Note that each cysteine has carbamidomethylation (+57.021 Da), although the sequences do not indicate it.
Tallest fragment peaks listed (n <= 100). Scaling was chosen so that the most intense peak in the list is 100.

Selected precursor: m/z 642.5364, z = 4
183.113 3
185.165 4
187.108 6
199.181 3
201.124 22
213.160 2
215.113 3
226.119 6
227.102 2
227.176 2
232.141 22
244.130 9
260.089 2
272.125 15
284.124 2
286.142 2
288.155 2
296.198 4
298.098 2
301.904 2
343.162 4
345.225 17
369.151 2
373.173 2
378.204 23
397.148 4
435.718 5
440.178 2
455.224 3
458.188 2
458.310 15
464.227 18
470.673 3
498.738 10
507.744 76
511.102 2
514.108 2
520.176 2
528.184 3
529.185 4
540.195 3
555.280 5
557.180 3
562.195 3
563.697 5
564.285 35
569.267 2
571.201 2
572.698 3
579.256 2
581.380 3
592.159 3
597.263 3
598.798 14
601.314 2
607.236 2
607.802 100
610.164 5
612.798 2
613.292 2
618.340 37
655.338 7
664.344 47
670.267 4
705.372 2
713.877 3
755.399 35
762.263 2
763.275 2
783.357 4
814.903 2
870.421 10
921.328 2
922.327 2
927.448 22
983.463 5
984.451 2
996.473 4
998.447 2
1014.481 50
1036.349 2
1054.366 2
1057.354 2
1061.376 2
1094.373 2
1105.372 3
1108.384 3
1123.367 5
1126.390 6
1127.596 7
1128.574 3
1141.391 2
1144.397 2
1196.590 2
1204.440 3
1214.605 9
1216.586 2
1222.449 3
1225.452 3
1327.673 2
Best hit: DGVADVSIEDSVISLSGDHCIIGR + an iron(III) ion in place of three protons (+52.911 Da) (site open)
Estimated probability: 0.90
Runners-up: none
Protein match: Superoxide dismutase [Cu-Zn] (SOD1, P00441)
Taxon: Homo sapiens
Measured neutral mass: 2566.116 Da
Peak identities:
internal-SI-H2O	183.113
internal-VI-CO	185.165
internal-VS	187.108
internal-II-CO	199.181
internal-SI	201.124
internal-VI	213.160
y2-NH3+	215.113
internal-II	227.176
y2+	232.141
a3+	244.130
internal-SGD	260.089
b3+	272.125
internal-SLS	288.155
internal-HC	298.098
b4+	343.162
y3+	345.225
internal-LSGD	373.173
y6++	378.204
internal-SGDH	397.148
y7++	435.718
y8-H2O++	455.224
y4+	458.310
y8++	464.227
y9-H2O++	498.738
y9++	507.744
b5+	511.102
y10-H2O++	555.280
y10++	564.285
b6-H2O+	592.159
y11-H2O++	598.798
y5-NH3+	601.314
y11++	607.802
b6+	610.164
y5+	618.340
y12-H2O++	655.338
y12++	664.344
y13-NH3++	705.372
y13++	713.877
y6+	755.399
y15++	814.903
y7+	870.421
y8+	927.448
y9-H2O+	996.473
y9+	1014.481
b10-H2O+	1036.349
b11-H2O+	1123.367
b11+	1141.391
y11-H2O+	1196.590
y11+	1214.605
b12-H2O+	1222.449
y12+	1327.673

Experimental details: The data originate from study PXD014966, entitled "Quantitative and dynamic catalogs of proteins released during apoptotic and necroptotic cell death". Organism(s): Homo sapiens. Proteins were digested with trypsin. How were the ions fragmented? By HCD.